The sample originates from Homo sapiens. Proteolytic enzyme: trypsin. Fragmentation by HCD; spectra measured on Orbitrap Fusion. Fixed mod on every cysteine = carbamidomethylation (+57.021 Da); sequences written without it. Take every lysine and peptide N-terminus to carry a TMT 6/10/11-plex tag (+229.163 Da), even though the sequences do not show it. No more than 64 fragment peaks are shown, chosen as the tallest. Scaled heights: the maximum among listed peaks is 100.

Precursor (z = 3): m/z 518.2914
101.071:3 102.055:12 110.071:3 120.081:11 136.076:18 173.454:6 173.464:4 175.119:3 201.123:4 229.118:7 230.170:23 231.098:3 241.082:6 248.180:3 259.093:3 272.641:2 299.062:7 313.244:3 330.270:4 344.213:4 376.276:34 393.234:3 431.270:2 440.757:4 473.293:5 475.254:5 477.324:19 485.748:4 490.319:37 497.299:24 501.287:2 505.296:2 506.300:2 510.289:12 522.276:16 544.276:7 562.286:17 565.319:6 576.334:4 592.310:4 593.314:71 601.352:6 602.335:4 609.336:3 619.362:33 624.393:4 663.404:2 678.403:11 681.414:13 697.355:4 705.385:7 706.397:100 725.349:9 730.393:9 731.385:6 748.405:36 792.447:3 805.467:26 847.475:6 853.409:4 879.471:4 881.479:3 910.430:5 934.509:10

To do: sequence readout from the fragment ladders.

The precursor at m/z 518.2914, charge 3+, has a neutral mass of 1551.852 Da.

The y series is read from the C-terminus and starts from water plus a proton (19.018):
y1 376.276: +357.258 = K(+229.16)
y2 490.319: +114.043 = N
y3 619.362: +129.043 = E
y4 748.405: +129.043 = E
y5 847.475: +99.070 = V
From the last y ion to the whole peptide (MH+): 705.38 = a gap, left open

In the b series, reading runs from the N-terminus and begins at a proton (1.007):
b1 393.234: +392.227 = Y with the terminal +229.16
b2 522.276: +129.042 = E
b3 593.314: +71.038 = A
b4 706.397: +113.083 = L/I
b5 805.467: +99.070 = V
b6 934.509: +129.042 = E
MH+ less water exceeds the last b ion by 600.34, corresponding to a gap, left open

YEAIVEENK matches; calculated mass 1551.855 Da. Telling L from I takes more than these masses.

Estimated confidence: confident
Assigned peaks: 376.276 y1 | 490.319 y2 | 619.362 y3 | 748.405 y4 | 847.475 y5 | 393.234 b1 | 522.276 b2 | 593.314 b3 | 706.397 b4 | 805.467 b5 | 934.509 b6 | 473.293 y2-NH3 | 601.352 y3-H2O | 602.335 y3-NH3 | 730.393 y4-H2O | 731.385 y4-NH3 | 565.319 a3 | 678.403 a4 | 201.123 internal VE-CO | 229.118 internal VE | 231.098 internal EE-CO | 241.082 internal EE-H2O | 259.093 internal EE | 102.055 imm(E) | 136.076 imm(Y) | 230.170 tag ion